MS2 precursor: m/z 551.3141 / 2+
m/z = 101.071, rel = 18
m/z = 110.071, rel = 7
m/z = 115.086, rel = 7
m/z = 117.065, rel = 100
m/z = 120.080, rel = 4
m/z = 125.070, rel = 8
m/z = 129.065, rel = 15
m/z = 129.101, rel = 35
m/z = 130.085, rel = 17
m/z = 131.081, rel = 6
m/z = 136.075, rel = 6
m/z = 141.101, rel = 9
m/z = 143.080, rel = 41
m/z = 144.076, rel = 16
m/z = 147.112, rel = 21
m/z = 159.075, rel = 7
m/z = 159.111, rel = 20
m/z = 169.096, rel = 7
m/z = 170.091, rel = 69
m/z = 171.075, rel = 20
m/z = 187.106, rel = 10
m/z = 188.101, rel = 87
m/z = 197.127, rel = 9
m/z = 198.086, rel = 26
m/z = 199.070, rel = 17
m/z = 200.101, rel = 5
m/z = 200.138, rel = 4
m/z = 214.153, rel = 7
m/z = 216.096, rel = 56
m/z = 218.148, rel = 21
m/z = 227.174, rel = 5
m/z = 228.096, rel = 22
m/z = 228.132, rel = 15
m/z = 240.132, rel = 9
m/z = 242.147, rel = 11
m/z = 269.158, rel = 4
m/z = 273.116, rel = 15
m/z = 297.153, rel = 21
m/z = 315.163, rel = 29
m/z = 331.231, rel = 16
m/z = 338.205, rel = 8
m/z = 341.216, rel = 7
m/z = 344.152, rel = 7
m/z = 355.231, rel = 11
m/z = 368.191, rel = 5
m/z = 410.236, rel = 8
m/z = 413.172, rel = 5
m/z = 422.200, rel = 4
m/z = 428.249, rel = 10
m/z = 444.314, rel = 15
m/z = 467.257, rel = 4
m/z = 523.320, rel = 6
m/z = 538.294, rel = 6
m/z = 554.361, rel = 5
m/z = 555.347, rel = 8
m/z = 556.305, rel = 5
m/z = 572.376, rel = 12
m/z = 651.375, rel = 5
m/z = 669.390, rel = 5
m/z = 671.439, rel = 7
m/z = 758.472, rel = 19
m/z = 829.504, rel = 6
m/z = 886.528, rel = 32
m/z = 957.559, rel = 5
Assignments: 147.112 (y1), 218.148 (y2), 331.231 (y3), 444.314 (y4), 572.376 (y5), 671.439 (y6), 758.472 (y7), 829.504 (y8), 886.528 (y9), 957.559 (y10), 216.096 (b2), 273.116 (b3), 344.152 (b4), 129.101 (y1-H2O), 130.085 (y1-NH3), 200.138 (y2-H2O), 555.347 (y5-NH3), 198.086 (b2-H2O), 413.172 (b5-H2O), 117.065 (a1), 188.101 (a2), 129.065 (internal AG), 131.081 (internal AS-CO), 159.075 (internal AS), 159.111 (internal SV-CO), 169.096 (internal SV-H2O), 187.106 (internal SV), 200.101 (internal AGA), 214.153 (internal QL-CO), 227.174 (internal LL), 228.132 (internal VQ), 242.147 (internal QL), 297.153 (internal SVQ-H2O), 315.163 (internal SVQ), 341.216 (internal VQL), 355.231 (internal QLL), 428.249 (internal SVQL), 101.071 (imm Q)
Proposed peptide: [Carbamidomethyl]-SAGASVQLLAK - probable, 85% or something else - unlikely, 15%
PTMs: carbamidomethylation on the N-terminus; Formula: C47H84N14O16; Calculated mass: 1100.6190 Da; Matched intensity: 70%; Protein's organism: Streptomyces coelicolor; Measured neutral mass: 1100.614 Da; Order not shown by the fragments: none

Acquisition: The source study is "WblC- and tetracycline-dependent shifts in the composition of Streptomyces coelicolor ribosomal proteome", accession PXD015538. Organism of origin: Streptomyces coelicolor A3(2). Digestion was done with trypsin. Mass spectrometer Q Exactive, fragmentation HCD.